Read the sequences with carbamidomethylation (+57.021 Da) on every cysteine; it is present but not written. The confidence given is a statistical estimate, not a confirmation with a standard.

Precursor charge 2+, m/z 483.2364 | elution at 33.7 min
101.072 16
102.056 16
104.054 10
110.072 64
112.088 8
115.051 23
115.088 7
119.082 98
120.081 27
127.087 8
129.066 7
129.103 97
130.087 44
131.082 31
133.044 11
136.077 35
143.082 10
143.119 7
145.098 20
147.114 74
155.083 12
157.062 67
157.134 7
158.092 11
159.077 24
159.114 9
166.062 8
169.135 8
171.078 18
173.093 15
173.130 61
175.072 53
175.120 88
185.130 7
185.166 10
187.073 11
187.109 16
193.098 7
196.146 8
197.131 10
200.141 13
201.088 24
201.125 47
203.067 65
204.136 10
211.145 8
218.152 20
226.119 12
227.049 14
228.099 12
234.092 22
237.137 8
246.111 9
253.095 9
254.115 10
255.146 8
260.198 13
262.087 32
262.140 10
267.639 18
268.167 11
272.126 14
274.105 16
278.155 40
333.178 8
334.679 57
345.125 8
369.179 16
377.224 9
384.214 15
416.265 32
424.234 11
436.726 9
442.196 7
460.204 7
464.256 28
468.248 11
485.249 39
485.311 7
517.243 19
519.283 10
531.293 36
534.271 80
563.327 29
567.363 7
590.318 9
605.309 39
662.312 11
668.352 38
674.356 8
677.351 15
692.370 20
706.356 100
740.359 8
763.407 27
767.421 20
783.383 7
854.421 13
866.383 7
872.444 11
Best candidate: SDAEVSVMK
ID confidence: 0.99
Not ruled out: nothing close
Modifications: none; Formula: C39H68N10O16S; Precursor error: +4.9 ppm; Bonds covered: 7 of 8; Species: Candida albicans; Precursor neutral mass: 964.458 Da
Marked peaks: 147.114 y1, 278.155 y2, 377.224 y3, 464.256 y4, 563.327 y5, 692.370 y6, 763.407 y7, 203.067 b2, 274.105 b3, 129.103 y1-H2O, 130.087 y1-NH3, 674.356 y6-H2O, 175.072 a2, 246.111 a3, 102.056 Imm-E, 104.054 Imm-M
Probably mixed in: TCTAPFDR, 2+, precursor 484.22. Ions: 175.120 y1, 262.087 b2, 534.271 y4, 605.309 y5, 706.356 y6, 866.383 y7

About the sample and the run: Species: Candida albicans. Sample conditions: material: isolated mitochondria; extract: FASP trypsin digest. The proteins underwent trypsin digestion. Note that the data were acquired on LTQ Orbitrap Elite with HCD fragmentation.